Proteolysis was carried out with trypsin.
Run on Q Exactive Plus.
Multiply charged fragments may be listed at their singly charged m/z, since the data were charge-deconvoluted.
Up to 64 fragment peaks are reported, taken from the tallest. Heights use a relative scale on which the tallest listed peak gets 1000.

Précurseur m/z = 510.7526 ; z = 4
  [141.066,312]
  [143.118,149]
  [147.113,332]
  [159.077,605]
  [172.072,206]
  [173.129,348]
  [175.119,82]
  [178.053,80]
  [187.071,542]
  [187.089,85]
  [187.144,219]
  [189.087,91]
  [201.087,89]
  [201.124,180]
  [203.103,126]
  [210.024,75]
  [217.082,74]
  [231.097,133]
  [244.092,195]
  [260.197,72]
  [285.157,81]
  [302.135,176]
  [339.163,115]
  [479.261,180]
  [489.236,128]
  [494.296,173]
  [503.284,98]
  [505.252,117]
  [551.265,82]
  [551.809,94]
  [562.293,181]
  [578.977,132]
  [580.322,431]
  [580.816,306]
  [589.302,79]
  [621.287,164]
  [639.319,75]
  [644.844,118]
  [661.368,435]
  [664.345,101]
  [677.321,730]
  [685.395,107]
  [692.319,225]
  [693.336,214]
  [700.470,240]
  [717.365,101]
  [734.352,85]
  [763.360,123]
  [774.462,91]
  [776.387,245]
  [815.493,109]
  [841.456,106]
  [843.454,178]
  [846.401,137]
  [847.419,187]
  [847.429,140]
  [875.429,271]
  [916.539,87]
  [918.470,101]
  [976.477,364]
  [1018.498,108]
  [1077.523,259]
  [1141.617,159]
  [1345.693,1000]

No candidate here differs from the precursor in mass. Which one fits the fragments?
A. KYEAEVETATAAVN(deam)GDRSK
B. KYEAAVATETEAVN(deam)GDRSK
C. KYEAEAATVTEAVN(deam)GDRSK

It's C: KYEAEAATVTEAVN(deam)GDRSK.

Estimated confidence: near certain
What each peak is: 147.113 (y1); 302.135 (int TEA); 339.163 (y6++); 562.293 (y5); 621.287 (b5); 639.319 (y12++); 677.321 (y6); 692.319 (b6); 763.360 (b7); 776.387 (y7); 846.401 (b8-H2O); 847.429 (y8); 976.477 (y9); 1077.523 (y10)